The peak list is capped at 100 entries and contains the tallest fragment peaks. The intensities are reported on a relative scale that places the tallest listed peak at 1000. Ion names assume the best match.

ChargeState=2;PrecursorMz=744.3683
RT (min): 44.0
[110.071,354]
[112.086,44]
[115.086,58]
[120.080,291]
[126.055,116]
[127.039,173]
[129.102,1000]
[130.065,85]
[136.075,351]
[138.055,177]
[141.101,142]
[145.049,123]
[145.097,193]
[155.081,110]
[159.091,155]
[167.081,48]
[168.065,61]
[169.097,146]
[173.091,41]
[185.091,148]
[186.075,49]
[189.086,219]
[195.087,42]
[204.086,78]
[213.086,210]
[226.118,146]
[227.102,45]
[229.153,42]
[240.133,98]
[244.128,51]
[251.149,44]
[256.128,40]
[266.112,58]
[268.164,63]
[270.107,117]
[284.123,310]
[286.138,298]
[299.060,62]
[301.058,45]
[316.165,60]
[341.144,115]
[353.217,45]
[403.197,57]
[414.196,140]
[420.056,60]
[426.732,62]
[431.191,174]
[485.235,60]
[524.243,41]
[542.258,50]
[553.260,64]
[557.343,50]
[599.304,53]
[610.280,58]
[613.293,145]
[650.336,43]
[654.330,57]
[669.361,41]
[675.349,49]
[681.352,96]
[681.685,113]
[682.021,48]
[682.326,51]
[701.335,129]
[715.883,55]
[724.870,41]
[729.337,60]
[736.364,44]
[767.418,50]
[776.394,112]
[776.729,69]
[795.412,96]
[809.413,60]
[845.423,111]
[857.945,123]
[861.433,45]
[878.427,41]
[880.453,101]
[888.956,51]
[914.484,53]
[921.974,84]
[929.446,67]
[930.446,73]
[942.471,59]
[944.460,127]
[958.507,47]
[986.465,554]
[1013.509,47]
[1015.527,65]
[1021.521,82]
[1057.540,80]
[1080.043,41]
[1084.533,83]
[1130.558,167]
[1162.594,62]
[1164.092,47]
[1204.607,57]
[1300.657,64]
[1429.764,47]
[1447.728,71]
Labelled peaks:
m/z 729.34: y(6)
m/z 944.46: y(8)
m/z 1057.54: y(9)
m/z 1204.61: y(10)
m/z 213.09: b(2)
m/z 284.12: b(3)
m/z 431.19: b(4)
m/z 613.29: b(11)^2
m/z 266.11: b(3)-H2O
m/z 185.09: a(2)
m/z 256.13: a(3)
m/z 403.20: a(4)
m/z 110.07: immonium H
m/z 120.08: immonium F
First choice: DPAFISKTNNHIM
Certainty: 99%
PTMs: none
Calculated monoisotopic mass: 1486.7238 Da
Explained intensity: 20%
Bonds covered: 6 of 12
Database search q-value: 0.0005
From protein: Heparin cofactor 2 (SERPIND1, P05546)
Position in protein: 255-267
Protein's organism: Homo sapiens
Observed mass: 1486.722 Da

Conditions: Origin (species): Homo sapiens. Conditions of this sample: material: tumor tissue; clinical group: clear cell renal cell carcinoma; extract: HLA class II peptides (Tü39 and L243 immunoprecipitation). Was there a digestion step? No, the peptides were measured without protease treatment. Recorded with HCD fragmentation (instrument: LTQ Orbitrap).